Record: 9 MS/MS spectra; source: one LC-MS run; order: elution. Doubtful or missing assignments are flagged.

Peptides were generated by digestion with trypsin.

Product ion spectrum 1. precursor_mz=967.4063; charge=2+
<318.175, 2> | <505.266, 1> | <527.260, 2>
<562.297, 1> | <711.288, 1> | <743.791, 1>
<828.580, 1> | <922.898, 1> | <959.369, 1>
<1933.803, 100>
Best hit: IGC(cam)GEGHC(cam)GAC(cam)NVIMNGK, uncertain
Marked peaks:
precursor 1933.80
y3 318.18
b7 711.29
y5 562.30

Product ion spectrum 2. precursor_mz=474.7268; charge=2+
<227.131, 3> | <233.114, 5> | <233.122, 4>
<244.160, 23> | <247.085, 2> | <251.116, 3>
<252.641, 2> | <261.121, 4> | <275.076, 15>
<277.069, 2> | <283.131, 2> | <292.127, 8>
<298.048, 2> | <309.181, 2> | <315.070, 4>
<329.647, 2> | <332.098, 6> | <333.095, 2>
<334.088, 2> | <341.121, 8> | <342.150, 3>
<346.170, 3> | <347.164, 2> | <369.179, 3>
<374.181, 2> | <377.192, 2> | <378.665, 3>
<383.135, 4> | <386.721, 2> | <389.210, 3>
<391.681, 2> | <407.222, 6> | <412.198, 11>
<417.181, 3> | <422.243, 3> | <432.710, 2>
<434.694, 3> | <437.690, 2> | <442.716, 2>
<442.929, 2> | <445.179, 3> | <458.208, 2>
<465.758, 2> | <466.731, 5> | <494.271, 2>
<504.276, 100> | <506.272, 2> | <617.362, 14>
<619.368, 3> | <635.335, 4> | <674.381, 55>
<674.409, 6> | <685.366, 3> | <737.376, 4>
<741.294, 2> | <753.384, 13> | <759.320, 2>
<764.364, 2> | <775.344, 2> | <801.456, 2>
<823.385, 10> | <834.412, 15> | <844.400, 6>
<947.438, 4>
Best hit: NC(cam)GIPYPK, secure
Molecular formula: C42H65N11O12S
Residues the ladder does not order: P7-K8
Marked peaks:
y4 504.28
y6 674.38
y2 244.16
b2 275.08
y7 834.41
y5 617.36
y3 407.22
b3 332.10
b3-NH3 315.07
int. PY 261.12
b4 445.18
y5++ 309.18
y4++ 252.64
a2 247.09

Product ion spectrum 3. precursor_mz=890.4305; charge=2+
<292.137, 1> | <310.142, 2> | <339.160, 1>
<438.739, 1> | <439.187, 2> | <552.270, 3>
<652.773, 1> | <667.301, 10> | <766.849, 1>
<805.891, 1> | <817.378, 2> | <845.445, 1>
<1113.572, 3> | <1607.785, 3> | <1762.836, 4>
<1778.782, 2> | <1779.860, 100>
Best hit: ATHELDPNGPC(cam)QVITK, probable
Molecular formula: C75H122N22O26S
Residues the ladder does not order: A1-T2, P7-G9, P10-I14
Marked peaks:
precursor 1779.86
b6 667.30
b5 552.27
y14 1607.79
y10 1113.57
b4 439.19
b15++ 817.38
b3 310.14
b14++ 766.85
b3-H2O 292.14
y7 845.45

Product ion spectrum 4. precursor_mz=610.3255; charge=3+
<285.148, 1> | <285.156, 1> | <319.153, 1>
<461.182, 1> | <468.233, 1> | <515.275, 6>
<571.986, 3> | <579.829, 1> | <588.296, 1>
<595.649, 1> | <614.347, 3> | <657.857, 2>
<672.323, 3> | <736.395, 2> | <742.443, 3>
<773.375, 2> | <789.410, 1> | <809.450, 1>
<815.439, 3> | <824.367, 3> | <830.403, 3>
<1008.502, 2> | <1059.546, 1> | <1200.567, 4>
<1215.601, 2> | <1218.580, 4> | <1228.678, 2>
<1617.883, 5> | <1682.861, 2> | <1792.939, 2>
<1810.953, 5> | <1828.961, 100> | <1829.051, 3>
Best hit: DREVTATGSGIKVPVGDK, probable
Molecular formula: C77H133N23O28
Residues the ladder does not order: R2-T5, S9-I11, P14-D17
Marked peaks:
precursor 1828.96
y5 515.28
b6 672.32
y7 742.44
y6 614.35
y17+++ 571.99
b8 830.40
b7 773.38
y13 1228.68
b17 1682.86
b13++ 657.86

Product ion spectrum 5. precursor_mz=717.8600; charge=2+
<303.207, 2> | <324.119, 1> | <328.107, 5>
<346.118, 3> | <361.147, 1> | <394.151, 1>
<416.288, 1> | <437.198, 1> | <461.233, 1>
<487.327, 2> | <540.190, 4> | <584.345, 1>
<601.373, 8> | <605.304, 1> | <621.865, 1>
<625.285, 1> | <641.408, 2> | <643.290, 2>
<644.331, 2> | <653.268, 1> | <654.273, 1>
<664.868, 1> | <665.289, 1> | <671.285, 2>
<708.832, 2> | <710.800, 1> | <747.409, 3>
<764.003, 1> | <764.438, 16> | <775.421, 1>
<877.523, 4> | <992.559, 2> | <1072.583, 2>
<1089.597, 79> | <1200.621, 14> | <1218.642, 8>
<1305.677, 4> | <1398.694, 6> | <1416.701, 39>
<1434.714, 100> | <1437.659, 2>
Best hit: ESEPDIYNAIKR, secure
Molecular formula: C62H99N17O22
Residues the ladder does not order: A9-R12
Marked peaks:
precursor 1434.71
y9 1089.60
y6 764.44
y10-H2O 1200.62
y5 601.37
y10 1218.64
b5-H2O 540.19
y7 877.52
y11 1305.68
b3 346.12
y6-NH3 747.41
y8 992.56
y4 487.33
y9-NH3 1072.58
b6 671.29
y11-H2O++ 644.33
a6 643.29
b6-H2O 653.27
y5-NH3 584.35

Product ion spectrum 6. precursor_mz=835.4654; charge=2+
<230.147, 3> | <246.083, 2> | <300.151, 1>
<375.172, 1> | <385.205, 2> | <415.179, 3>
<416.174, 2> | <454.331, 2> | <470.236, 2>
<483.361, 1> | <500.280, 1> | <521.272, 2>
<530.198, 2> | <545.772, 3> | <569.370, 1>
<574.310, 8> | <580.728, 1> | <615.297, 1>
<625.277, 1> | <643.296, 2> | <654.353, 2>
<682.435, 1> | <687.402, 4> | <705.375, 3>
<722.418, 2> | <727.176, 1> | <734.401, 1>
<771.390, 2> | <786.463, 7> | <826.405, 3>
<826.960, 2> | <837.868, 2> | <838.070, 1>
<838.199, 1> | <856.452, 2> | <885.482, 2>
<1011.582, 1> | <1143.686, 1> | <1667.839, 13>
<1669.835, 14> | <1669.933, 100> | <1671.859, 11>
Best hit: LDADLDKIVIGQIEK, probable
Molecular formula: C74H128N18O25
Residues the ladder does not order: L1-A3, L5-D6, G11-K15
Marked peaks:
y5 574.31
y7 786.46
y6 687.40
b4 415.18
b6 643.30
precursor-NH3++ 826.96
b7 771.39
y4-NH3 500.28
b6-H2O 625.28
b3 300.15
a6 615.30

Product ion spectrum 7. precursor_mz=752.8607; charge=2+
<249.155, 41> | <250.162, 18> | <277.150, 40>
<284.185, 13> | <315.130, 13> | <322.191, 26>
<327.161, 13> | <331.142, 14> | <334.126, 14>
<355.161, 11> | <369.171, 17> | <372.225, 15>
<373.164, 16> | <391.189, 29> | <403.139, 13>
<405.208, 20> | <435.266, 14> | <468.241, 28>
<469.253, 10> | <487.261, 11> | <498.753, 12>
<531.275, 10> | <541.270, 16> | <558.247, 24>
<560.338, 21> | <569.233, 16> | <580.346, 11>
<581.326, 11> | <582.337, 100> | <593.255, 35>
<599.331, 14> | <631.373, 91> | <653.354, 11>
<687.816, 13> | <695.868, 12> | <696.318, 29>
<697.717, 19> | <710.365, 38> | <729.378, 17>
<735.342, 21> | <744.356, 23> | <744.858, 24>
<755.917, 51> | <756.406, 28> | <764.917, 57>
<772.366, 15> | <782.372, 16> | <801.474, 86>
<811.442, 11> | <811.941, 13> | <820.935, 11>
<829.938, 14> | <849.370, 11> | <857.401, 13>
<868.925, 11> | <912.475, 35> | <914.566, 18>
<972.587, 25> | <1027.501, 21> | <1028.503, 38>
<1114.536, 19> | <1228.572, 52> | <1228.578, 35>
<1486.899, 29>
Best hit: LYNSDC(cam)GIFLFR, secure
Molecular formula: C69H101N17O19S
Residues the ladder does not order: C6-I8, F11-R12
Marked peaks:
y4 582.34
a2 249.16
b2 277.15
y10 1228.58
b5 593.26
y7 912.48
y11++ 696.32
y2 322.19
precursor-NH3++ isotope 744.86
precursor-NH3++ 744.36
y8 1027.50
y9 1114.54
int. C(cam)GI 331.14
y3 435.27
y11-NH3++ 687.82

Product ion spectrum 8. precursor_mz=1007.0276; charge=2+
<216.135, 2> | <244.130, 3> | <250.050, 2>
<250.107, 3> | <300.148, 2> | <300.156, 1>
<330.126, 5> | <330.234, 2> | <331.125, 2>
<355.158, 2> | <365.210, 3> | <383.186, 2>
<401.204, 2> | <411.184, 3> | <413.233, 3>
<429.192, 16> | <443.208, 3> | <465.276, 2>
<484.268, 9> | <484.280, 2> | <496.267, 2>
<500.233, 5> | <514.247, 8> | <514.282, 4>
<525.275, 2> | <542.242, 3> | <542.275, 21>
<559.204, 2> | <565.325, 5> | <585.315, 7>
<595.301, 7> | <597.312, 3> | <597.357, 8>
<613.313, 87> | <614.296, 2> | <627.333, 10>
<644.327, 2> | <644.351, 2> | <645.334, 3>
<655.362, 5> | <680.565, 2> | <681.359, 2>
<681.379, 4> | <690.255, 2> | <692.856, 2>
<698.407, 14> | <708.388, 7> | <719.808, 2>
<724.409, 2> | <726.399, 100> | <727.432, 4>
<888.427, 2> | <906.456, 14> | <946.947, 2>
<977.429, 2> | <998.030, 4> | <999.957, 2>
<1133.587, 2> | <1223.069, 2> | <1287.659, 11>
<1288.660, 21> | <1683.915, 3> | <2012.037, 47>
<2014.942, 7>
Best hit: EAEVIALPGQVPEDTVAFK, probable
Molecular formula: C91H145N21O30
Residues the ladder does not order: E1-E3, P8-G9, Q10-V11, P12-D14, T15-V16, A17-K19
Marked peaks:
b7 726.40
b6 613.31
b5 542.28
b4 429.19
y8 906.46
y12 1287.66
b7-H2O 708.39
b6-H2O 595.30
a6 585.32
b3 330.13
y5 565.33
precursor-H2O++ 998.03
a5 514.28
y3 365.21
b4-H2O 411.18
y16 1683.92
int. PEDTV 542.24
int. AEVI 413.23
y12++ 644.33
y8-H2O 888.43
y10 1133.59

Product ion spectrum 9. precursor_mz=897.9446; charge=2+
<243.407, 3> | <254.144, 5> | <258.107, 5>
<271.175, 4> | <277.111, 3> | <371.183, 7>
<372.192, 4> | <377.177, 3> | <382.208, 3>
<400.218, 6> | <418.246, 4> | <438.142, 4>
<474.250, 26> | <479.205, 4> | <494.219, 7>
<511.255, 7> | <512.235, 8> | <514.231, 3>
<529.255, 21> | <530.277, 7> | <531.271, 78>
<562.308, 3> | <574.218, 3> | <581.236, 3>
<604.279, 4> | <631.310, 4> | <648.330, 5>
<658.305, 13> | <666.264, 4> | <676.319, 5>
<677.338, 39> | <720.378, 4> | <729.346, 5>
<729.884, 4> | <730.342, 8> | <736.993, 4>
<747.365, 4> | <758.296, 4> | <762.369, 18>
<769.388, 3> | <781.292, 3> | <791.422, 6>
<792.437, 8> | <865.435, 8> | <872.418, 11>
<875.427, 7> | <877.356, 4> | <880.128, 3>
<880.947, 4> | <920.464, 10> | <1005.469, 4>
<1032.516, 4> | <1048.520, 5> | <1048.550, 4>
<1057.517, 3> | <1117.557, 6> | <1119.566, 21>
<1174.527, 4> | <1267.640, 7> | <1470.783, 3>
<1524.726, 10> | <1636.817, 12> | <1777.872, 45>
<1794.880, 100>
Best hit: GTLQEFAQELFGPETK, secure
Molecular formula: C81H123N19O27
Residues the ladder does not order: G1-T2, P13-K16
Marked peaks:
precursor 1794.88
y5 531.27
y4 474.25
b5 529.26
y10 1119.57
y13++ 762.37
b6-H2O 658.31
y14 1636.82
y8 920.46
b7-NH3 730.34
b5-NH3 512.24
b8 875.43
b5-H2O 511.26
b10 1117.56
b4 400.22
y7 791.42
y9 1048.52
b7-H2O 729.35
a6 648.33
b6 676.32
b3-H2O 254.14
b7 747.37
b4-H2O 382.21